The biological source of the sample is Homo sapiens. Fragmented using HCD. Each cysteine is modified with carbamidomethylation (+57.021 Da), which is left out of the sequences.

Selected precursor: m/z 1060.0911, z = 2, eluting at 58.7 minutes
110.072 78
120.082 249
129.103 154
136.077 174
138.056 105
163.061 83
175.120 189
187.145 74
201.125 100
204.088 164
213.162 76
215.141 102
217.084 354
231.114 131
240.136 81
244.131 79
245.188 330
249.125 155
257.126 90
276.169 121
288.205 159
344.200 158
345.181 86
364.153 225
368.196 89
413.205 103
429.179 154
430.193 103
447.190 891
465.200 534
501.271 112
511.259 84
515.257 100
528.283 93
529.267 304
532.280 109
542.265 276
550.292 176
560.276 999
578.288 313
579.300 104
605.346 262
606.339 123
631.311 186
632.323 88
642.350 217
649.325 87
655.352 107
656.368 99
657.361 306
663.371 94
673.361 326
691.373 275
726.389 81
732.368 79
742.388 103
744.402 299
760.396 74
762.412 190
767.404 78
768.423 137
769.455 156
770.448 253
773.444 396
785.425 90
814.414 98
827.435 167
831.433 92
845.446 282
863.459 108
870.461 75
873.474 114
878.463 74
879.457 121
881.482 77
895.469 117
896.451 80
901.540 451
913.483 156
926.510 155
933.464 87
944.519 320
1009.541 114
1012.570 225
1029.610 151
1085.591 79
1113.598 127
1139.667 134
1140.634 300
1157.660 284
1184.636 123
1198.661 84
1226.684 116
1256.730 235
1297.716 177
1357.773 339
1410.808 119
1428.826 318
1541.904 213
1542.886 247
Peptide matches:
1. SEFTILATVQQKPSTSGVIL, probability 99%
PTMs: none
Intensity explained: 56%
Backbone bonds with an ion: 12 of 19
Organism: Homo sapiens
Assigned peaks: 245.188: y2+ | 773.444: y8+ | 901.540: y9+ | 1029.610: y10+ | 1157.660: y11+ | 1256.730: y12+ | 1357.773: y13+ | 1428.826: y14+ | 1541.904: y15+ | 217.084: b2+ | 364.153: b3+ | 465.200: b4+ | 578.288: b5+ | 691.373: b6+ | 762.412: b7+ | 863.459: b8+ | 1012.570: y10-NH3+ | 1140.634: y11-NH3+ | 1410.808: y14-H2O+ | 447.190: b4-H2O+ | 560.276: b5-H2O+ | 673.361: b6-H2O+ | 744.402: b7-H2O+ | 845.446: b8-H2O+ | 944.519: b9-H2O+ | 879.457: b17-H2O++ | 550.292: a5+ | 187.145: internal TI-CO | 201.125: internal TV | 213.162: internal VI | 215.141: internal TI | 231.114: internal FT-H2O | 244.131: internal SGV | 249.125: internal FT | 257.126: internal QQ | 345.181: internal TSGV | 529.267: internal PSTSGV | 120.082: F immonium